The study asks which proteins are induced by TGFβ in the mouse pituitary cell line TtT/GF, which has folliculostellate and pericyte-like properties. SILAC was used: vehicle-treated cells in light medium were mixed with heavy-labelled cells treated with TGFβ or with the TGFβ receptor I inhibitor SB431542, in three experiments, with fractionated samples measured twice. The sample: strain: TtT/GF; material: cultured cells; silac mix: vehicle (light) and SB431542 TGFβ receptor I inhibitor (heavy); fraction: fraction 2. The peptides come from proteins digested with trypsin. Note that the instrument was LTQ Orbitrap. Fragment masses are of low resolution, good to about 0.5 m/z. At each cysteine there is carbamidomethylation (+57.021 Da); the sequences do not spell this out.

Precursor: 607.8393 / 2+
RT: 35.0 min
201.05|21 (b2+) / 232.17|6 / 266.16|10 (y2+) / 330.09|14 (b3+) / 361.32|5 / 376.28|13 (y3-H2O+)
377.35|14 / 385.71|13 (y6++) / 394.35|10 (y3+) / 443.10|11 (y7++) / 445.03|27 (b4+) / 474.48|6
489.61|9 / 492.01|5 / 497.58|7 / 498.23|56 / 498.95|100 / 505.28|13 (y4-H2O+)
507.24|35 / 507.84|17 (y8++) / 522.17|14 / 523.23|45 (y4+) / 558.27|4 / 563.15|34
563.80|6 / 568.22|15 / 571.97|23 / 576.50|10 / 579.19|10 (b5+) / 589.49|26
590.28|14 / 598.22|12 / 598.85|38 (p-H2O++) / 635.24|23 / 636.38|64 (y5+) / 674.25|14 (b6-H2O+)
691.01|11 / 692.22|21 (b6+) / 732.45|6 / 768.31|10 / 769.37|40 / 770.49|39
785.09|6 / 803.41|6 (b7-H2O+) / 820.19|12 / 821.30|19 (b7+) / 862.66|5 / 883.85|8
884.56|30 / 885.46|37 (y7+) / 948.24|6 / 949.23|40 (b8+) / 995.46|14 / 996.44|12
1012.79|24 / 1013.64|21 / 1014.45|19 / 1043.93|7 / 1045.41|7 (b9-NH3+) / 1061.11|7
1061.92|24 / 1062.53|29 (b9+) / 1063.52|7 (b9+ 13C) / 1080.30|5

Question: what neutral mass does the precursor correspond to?
Neutral mass: 1213.664 Da; formula: (m/z − 1.00728) × 2.

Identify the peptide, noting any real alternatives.
AEEDK(+6.02)LEQIK(+6.02) (prob. 0.99)